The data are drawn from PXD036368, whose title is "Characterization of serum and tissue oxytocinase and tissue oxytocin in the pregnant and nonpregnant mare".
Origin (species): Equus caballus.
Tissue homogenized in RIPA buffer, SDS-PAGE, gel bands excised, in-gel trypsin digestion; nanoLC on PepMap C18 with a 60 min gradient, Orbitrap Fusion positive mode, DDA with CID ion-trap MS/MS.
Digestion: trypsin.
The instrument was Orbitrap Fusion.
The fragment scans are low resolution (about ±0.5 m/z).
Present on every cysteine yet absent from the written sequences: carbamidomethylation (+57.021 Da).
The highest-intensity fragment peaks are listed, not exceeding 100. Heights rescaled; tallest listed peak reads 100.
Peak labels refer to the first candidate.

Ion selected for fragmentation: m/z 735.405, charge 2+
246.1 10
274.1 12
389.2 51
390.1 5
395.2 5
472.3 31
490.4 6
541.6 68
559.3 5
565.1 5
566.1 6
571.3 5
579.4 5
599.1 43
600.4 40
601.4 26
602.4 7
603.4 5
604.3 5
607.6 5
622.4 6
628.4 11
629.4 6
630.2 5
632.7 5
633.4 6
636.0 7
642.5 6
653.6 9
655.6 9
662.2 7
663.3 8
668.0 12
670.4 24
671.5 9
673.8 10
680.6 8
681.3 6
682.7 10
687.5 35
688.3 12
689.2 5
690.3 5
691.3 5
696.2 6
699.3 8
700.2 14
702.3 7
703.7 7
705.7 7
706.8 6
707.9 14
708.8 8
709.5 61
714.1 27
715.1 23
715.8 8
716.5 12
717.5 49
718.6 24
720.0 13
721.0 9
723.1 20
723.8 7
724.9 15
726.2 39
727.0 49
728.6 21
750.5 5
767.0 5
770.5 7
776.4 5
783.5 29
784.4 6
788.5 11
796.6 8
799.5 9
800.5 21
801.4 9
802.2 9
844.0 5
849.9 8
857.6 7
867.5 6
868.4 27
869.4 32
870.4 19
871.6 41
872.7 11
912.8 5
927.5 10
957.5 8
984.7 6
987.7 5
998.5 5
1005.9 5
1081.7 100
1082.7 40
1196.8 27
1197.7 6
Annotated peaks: y4 472.3; y5 +K 600.4; y6 +S 687.5; y7 +I 800.5; y8 +A 871.6; y9 +I 984.7; y10 +P 1081.7; y10++ 541.6; y11 +D 1196.8; y11++ 599.1; y12++ +L 655.6; b2 +CL 274.1; b3 +D 389.2; b6 +PIA 670.4; b7 +I 783.5; b9 +SK 998.5; a2 246.1; a5 571.3; prec-H2O++ 726.2; b3 13C 390.1; b6 13C 671.5; y6 13C 688.3; b7 13C 784.4; y7 13C 801.4; y8 13C 872.7; y10 13C 1082.7; y11 13C 1197.7
Proposed peptide: CLDPIAISKPVEK (near certain, 99%)
Mods: only the fixed ones
Elemental formula: C65H112N16O20S
Calculated monoisotopic mass: 1468.7960 Da
Explained intensity: 46%
Cleavages seen: 9 of 12
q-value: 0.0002
Taxon: Equus caballus
Precursor neutral mass: 1468.795 Da
Stretches of unproven order: P10-K13